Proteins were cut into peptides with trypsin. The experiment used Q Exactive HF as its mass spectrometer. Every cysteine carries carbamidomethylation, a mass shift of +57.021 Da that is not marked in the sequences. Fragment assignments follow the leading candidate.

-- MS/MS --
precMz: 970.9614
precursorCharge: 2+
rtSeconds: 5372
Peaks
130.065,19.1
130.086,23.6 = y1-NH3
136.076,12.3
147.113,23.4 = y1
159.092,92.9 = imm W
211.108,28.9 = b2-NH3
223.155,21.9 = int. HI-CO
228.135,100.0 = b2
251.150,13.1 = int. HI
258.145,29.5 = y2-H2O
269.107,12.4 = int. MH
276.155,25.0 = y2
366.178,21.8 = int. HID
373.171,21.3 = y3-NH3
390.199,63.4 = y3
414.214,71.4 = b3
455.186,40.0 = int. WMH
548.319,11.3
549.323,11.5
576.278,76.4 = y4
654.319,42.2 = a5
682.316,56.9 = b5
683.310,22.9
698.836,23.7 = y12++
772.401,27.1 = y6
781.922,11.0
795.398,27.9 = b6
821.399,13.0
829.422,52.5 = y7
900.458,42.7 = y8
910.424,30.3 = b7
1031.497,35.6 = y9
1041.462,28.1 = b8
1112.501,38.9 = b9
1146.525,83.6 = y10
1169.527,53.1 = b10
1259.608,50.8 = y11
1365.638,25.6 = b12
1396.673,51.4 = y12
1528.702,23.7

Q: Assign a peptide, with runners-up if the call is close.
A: VQWMHIDMAGPVWNEK
Probability correct: 99%
Close rivals: none in contention

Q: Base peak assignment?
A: The peak at m/z 228.135 is b2: the first 2 residues (VQ), charge 1+.

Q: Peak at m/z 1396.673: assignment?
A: m/z 1396.673 is assigned as y12, that is, the last 12 residues (HIDMAGPVWNEK), charge 1+.

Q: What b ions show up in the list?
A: b2, b3, b5, b6, b7, b8, b9, b10 and b12.